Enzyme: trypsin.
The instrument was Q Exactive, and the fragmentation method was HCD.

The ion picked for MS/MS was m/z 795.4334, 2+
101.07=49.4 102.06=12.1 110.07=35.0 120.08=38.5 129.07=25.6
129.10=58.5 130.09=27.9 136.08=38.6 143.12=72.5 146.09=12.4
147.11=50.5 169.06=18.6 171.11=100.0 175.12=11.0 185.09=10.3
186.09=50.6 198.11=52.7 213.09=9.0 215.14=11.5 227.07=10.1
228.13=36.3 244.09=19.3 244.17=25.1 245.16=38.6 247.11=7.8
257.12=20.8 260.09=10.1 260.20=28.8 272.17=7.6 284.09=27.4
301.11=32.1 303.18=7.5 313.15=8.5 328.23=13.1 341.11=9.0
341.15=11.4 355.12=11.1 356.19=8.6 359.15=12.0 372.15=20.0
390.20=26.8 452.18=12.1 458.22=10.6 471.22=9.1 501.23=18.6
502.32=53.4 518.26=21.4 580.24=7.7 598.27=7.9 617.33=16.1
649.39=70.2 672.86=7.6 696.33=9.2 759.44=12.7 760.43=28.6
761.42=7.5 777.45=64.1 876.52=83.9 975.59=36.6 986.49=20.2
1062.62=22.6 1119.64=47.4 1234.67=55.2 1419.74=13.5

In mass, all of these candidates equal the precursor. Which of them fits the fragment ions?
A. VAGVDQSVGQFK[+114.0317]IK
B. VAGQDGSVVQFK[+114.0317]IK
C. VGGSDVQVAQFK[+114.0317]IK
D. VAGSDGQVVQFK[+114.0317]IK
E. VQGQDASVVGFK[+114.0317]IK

Answer: B
The b and y ion matches total 8 for A, 15 for B, 5 for C, 10 for D and 6 for E.

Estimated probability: 90%
Matched peaks: Q immonium = 101.07 | F immonium = 120.08 | int AG = 129.07 | y1-H2O+ = 129.10 | y1-NH3+ = 130.09 | a2+ = 143.12 | y1+ = 147.11 | b2+ = 171.11 | int GQ = 186.09 | b3+ = 228.13 | int QD = 244.09 | int AGQ = 257.12 | int DGS = 260.09 | y2+ = 260.20 | int GQD = 301.11 | b4+ = 356.19 | int DGSV = 359.15 | int AGQD = 372.15 | int FK[+114.0317] = 390.20 | b5+ = 471.22 | y3+ = 502.32 | int QFK[+114.0317] = 518.26 | int VQFK[+114.0317] = 617.33 | y4+ = 649.39 | y11-H2O++ = 672.86 | b8-H2O+ = 696.33 | y5-NH3+ = 760.43 | y5+ = 777.45 | y6+ = 876.52 | y7+ = 975.59 | y8+ = 1062.62 | y9+ = 1119.64 | y10+ = 1234.67 | y12+ = 1419.74